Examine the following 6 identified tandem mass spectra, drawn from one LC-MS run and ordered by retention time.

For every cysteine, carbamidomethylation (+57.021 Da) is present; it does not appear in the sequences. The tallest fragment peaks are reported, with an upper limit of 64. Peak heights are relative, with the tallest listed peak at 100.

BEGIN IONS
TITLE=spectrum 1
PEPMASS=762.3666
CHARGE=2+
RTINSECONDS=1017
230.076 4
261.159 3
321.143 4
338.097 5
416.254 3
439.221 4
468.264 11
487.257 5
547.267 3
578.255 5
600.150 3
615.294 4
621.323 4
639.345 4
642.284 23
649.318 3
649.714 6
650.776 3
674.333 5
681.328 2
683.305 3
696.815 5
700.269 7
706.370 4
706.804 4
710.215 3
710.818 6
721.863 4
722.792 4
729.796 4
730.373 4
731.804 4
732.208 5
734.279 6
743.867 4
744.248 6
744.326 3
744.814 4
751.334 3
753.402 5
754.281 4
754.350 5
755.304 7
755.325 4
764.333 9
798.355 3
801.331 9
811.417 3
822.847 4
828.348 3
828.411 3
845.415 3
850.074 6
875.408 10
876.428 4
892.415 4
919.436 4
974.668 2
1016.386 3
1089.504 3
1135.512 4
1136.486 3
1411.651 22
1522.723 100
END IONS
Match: IKEDYPYM(+15.99)HGVR
Confidence: fairly high
Backbone bonds with an ion: 3 of 11 | Precursor neutral mass: 1522.719 Da
Identified fragments: 468.264 is y4; 615.294 is y5; 875.408 is y7; 649.318 is b5; 811.417 is y7-CH4SO; 1089.504 is y9-CH4SO; 1135.512 is y9-H2O; 1136.486 is y9-NH3; 696.815 is y11-H2O 2+; 892.415 is b7-NH3; 621.323 is a5; 730.373 is p-CH4SO 2+

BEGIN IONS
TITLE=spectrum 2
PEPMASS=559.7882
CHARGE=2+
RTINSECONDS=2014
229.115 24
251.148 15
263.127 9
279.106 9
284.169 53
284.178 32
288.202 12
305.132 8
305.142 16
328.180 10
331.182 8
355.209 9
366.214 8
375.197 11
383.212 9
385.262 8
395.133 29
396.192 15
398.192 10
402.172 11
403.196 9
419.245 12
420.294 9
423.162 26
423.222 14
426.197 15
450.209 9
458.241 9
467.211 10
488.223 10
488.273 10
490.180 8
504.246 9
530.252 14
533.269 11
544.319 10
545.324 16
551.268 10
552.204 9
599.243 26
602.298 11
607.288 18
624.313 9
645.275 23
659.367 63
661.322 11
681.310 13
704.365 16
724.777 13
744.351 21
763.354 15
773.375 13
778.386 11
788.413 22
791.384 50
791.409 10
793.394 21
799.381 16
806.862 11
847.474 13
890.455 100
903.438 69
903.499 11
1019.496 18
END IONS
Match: VEVSCFIHK
Confidence: high
Backbone bonds with an ion: 6 of 8 | Precursor neutral mass: 1117.562 Da
Identified fragments: 284.169 is y2; 544.319 is y4; 704.365 is y5; 791.384 is y6; 396.192 is y6 2+; 890.455 is y7; 1019.496 is y8; 229.115 is b2; 328.180 is b3; 773.375 is y6-H2O; 551.268 is p-NH3 2+; 395.133 is internal-SCF

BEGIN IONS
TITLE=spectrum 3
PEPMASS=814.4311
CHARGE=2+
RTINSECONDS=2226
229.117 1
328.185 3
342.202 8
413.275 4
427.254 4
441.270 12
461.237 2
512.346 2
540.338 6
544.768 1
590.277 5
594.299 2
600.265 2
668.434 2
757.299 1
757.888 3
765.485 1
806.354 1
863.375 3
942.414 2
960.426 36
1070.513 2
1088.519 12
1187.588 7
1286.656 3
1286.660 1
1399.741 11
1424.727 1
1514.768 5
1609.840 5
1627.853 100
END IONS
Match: IDLVVKPGTDEGAEGK
Confidence: high
Backbone bonds with an ion: 11 of 15 | Precursor neutral mass: 1626.848 Da
Identified fragments: 461.237 is y5; 590.277 is y6; 806.354 is y8; 863.375 is y9; 960.426 is y10; 1088.519 is y11; 544.768 is y11 2+; 1187.588 is y12; 594.299 is y12 2+; 1286.660 is y13; 1399.741 is y14; 1514.768 is y15; 757.888 is y15 2+; 229.117 is b2; 342.202 is b3; 441.270 is b4; 540.338 is b5; 668.434 is b6; 765.485 is b7; 1424.727 is b14; 942.414 is y10-H2O; 1070.513 is y11-H2O; 413.275 is a4; 512.346 is a5; 1627.853 is p; 328.185 is internal-DLV; 427.254 is internal-DLVV

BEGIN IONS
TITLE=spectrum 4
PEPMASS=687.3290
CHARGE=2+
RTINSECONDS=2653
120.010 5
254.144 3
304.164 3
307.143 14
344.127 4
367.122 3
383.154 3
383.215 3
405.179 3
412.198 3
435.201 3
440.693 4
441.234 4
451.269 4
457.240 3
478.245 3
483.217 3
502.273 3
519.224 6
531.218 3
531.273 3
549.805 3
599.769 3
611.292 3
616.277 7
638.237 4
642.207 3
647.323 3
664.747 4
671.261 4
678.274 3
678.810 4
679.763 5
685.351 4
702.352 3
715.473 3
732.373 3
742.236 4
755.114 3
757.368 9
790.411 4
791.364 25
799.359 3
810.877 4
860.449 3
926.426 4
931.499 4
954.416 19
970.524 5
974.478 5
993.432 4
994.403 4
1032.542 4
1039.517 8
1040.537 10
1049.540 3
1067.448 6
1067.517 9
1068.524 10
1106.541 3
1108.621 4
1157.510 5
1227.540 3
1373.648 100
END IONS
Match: RGDVFSEYICK
Confidence: fairly high
Backbone bonds with an ion: 5 of 10 | Precursor neutral mass: 1372.643 Da
Identified fragments: 307.143 is y2; 799.359 is y6; 791.364 is b7; 954.416 is b8; 1067.517 is b9; 1227.540 is b10; 926.426 is a8; 1039.517 is a9; 678.810 is p-NH3 2+; 1373.648 is p; 1068.524 is b9 M+1

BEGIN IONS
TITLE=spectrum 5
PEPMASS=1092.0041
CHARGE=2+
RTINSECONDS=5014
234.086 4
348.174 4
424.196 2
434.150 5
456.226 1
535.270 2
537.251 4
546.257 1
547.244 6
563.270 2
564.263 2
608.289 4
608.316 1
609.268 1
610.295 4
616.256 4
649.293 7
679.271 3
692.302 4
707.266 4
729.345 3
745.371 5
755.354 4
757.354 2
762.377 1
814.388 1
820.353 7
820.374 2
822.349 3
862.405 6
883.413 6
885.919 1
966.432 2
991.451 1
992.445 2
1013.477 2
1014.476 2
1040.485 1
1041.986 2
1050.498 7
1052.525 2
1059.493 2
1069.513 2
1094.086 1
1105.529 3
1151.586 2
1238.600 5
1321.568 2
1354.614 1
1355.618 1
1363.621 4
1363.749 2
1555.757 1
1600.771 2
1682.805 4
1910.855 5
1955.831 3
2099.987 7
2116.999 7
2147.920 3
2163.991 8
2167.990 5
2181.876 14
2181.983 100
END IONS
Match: CLCLCLPQFEGLACQDAK
Confidence: fairly high
Backbone bonds with an ion: 7 of 17 | Precursor neutral mass: 2181.994 Da
Identified fragments: 692.302 is y6; 862.405 is y8; 991.451 is y9; 1363.621 is y12; 434.150 is b3; 547.244 is b4; 707.266 is b5; 820.353 is b6; 1321.568 is b10; 679.271 is a5

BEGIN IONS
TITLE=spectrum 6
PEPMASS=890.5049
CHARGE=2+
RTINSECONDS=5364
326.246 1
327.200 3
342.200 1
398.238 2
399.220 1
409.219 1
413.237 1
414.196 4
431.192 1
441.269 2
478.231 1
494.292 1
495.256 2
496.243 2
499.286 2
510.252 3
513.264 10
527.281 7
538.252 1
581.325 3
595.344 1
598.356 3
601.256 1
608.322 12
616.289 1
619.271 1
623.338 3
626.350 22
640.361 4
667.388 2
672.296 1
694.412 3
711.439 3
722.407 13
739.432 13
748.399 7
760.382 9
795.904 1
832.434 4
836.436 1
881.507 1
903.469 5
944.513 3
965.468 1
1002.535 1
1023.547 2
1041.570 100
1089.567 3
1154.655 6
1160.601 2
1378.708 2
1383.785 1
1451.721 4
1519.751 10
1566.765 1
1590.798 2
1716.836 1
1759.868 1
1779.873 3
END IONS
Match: VLNADLIPPVPEISFR
Confidence: high
Backbone bonds with an ion: 8 of 15 | Precursor neutral mass: 1778.995 Da
Identified fragments: 409.219 is y3; 748.399 is y6; 944.513 is y8; 1041.570 is y9; 1154.655 is y10; 327.200 is b3; 398.238 is b4; 513.264 is b5; 626.350 is b6; 739.432 is b7; 1023.547 is y9-H2O; 495.256 is b5-H2O; 496.243 is b5-NH3; 722.407 is b7-NH3; 598.356 is a6; 711.439 is a7; 881.507 is p-H2O 2+; 342.200 is internal-DLI; 413.237 is internal-ADLI; 414.196 is internal-LNAD; 623.338 is internal-PVPEIS
Likely co-fragmented peptide: STAPDFASVAAACNVAVK, charge 2, m/z 889.94; its peaks: 619.271 is b6; 832.434 is y8; 903.469 is y9; 1002.535 is y10; 1089.567 is y11; 1160.601 is y12; 1519.751 is y15; 1590.798 is y16

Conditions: Enzyme: trypsin. Acquisition instrument: timsTOF Pro.